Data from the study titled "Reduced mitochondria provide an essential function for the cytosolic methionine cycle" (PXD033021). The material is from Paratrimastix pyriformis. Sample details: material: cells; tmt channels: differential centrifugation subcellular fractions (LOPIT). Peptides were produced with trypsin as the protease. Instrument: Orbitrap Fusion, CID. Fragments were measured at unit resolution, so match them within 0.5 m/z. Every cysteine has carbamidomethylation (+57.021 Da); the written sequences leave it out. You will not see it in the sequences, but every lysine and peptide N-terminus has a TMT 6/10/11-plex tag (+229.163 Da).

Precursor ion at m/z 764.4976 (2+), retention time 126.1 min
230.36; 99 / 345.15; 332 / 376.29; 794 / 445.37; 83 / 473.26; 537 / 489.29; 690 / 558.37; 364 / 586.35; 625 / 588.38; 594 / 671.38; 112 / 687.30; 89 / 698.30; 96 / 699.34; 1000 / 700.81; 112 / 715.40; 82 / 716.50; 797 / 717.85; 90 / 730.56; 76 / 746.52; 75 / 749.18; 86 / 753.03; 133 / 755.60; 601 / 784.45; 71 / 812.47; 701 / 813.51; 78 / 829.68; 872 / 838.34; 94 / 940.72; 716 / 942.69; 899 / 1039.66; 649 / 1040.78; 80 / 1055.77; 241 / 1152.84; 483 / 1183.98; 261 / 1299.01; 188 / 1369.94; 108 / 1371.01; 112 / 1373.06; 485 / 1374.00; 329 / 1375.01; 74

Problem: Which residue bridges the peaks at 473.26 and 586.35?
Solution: Gap 113.09: leucine or isoleucine (L/I), residue mass 113.08.

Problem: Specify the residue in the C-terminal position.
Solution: Lysine, K.

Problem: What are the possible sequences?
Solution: {"DQILLQVIK": "secure, 99%"}

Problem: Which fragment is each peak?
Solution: 376.29 (y1), 489.29 (y2), 588.38 (y3), 716.50 (y4), 829.68 (y5), 942.69 (y6), 1055.77 (y7), 1183.98 (y8), 345.15 (b1), 473.26 (b2), 586.35 (b3), 699.34 (b4), 812.47 (b5), 940.72 (b6), 1039.66 (b7), 1152.84 (b8), 445.37 (a2), 558.37 (a3), 671.38 (a4), 784.45 (a5), 755.60 (prec-H2O^2), 813.51 (b5 M+1), 1040.78 (b7 M+1)

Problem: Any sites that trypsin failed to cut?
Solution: No site was missed.